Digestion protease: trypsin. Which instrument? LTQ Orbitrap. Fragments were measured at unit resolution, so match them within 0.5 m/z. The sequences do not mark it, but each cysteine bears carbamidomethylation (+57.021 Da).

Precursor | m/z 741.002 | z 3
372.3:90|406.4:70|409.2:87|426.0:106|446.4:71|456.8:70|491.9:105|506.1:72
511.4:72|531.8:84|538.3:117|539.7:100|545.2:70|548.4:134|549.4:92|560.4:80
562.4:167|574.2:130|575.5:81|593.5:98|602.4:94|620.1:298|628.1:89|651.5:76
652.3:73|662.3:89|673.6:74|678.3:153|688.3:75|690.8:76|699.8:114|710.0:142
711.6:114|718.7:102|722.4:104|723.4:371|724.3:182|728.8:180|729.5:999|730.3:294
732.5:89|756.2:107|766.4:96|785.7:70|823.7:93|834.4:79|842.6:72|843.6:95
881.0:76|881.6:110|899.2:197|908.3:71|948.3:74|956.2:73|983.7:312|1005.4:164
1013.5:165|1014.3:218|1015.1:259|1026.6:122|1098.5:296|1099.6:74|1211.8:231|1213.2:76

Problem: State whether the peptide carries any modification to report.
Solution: Yes, namely a heavy SILAC label on K20.

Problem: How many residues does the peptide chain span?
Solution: Residue count: 20.

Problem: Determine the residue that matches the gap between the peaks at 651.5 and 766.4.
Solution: The interval measures 114.9 and matches aspartate (D), residue mass 115.0.

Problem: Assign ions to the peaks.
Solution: 983.7 is y9, 620.1 is b11++, 1098.5 is y10, 1211.8 is y11, 1014.3 is y18++, 899.2 is y16++, 562.4 is b10++, 538.3 is y5 or b5, 699.8 is b12++, 766.4 is y7, 823.7 is y8, 651.5 is y6, 688.3 is y12++, 1099.6 is y10 isotope, 785.7 is b14++

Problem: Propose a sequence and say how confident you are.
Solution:
- GHDDLGDHYLDCGDLSNALK[+6.0201] | 99%

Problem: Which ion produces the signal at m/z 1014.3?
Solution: The signal at m/z 1014.3 corresponds to y18++, namely the last 18 residues (DDLGDHYLDCGDLSNALK), charge 2+.